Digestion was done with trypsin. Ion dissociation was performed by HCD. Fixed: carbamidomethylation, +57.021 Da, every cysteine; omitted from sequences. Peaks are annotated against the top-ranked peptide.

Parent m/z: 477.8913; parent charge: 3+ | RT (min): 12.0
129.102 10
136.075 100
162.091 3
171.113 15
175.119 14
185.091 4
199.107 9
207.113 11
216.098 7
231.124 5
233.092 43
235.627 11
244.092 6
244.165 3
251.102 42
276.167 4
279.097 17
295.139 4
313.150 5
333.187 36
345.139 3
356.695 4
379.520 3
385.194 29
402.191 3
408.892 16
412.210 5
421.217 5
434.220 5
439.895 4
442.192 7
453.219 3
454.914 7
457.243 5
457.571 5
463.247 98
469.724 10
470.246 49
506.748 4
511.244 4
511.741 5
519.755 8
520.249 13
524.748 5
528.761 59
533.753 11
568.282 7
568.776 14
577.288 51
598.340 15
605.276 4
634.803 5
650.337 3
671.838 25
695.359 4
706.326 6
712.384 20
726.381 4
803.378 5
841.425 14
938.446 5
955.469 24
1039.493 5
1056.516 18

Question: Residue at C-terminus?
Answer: Arginine (R)

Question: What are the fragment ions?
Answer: 136.08 [Imm-Y] | 171.11 [int PT-CO] | 175.12 [y1] | 199.11 [int PT] | 216.10 [int TN] | 235.63 [y4++] | 244.09 [int NE] | 251.10 [a2] | 276.17 [y2] | 279.10 [b2] | 295.14 [int PTN-H2O] | 313.15 [int PTN] | 333.19 [y3] | 345.14 [int TNE] | 356.70 [y6++] | 385.19 [y10+++] | 412.21 [y7-H2O++] | 421.22 [y7++] | 442.19 [int PTNE] | 453.22 [y4-NH3] | 469.72 [y8-NH3++] | 470.25 [y4] | 519.76 [y9-H2O++] | 520.25 [y9-NH3++] | 528.76 [y9++] | 568.28 [y10-H2O++] | 568.78 [y10-NH3++] | 577.29 [y10++] | 598.34 [y5] | 634.80 [y11++] | 695.36 [y6-NH3] | 712.38 [y6] | 841.43 [y7] | 938.45 [y8-NH3] | 955.47 [y8] | 1039.49 [y9-NH3] | 1056.52 [y9]

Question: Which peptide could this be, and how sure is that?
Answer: YDPTNENKHGTR - confident